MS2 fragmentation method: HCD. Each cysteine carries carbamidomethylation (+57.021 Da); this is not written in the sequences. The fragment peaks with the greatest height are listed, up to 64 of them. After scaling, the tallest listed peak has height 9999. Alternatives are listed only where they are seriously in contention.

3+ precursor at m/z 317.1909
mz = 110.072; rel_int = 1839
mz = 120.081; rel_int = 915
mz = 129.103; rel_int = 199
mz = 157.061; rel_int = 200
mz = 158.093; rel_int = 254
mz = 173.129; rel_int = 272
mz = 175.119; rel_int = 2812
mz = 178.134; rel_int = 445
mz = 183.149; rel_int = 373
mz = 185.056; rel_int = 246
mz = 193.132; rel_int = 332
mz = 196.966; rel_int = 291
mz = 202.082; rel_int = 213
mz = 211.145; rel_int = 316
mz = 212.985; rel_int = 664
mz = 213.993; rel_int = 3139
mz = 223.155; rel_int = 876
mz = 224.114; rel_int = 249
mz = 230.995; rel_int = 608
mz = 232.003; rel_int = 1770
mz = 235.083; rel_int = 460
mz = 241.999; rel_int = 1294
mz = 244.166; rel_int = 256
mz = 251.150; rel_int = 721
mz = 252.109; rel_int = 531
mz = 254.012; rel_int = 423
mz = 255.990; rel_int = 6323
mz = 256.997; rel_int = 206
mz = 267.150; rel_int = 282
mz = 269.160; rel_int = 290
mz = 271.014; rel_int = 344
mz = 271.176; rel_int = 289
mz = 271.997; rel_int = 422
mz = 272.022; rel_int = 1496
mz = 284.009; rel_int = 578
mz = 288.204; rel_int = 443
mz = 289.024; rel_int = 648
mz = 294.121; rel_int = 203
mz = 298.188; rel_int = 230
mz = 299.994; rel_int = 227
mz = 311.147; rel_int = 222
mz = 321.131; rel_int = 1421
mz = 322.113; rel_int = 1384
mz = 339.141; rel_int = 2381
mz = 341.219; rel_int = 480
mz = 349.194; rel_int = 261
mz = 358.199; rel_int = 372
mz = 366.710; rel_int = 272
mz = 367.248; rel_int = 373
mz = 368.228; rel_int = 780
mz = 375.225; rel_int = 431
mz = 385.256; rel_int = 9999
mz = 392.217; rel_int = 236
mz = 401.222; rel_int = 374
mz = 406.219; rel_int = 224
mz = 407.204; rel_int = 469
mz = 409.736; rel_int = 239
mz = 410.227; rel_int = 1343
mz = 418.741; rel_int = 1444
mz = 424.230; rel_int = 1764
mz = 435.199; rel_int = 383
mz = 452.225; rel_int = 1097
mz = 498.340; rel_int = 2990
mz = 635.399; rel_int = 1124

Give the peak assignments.
y1 +R at 175.119, y2 +L at 288.204, y3 +P at 385.256, y3^2+ at 193.132, y4 +I at 498.340, y5 +H at 635.399, y6^2+ +N at 375.225, y7^2+ +S at 418.741, b4 at 452.225, y1-NH3 at 158.093, y2-NH3 at 271.176, y3-H2O at 367.248, y3-NH3 at 368.228, y6-NH3^2+ at 366.710, y7-H2O^2+ at 409.736, y7-NH3^2+ at 410.227, b4-NH3 at 435.199, a2 at 173.129, a4 at 424.230, int. IP-CO at 183.149, int. SN at 202.082, int. IP at 211.145, int. HI-CO at 223.155, int. NH-CO at 224.114, int. HI at 251.150, int. NH at 252.109, int. SNH-H2O at 321.131, int. SNH at 339.141, imm(H) at 110.072

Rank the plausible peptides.
- LSNHIPLR: 0.99

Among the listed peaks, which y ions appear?
y1, y2, y3, y4, y5, y6 and y7.

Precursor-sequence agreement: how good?
By calculation the m/z is 317.1908, which means an error of +0.4 ppm.

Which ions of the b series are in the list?
b4.

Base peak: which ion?
Peak m/z 385.256 -> y3: the last 3 residues (PLR), charge 1+.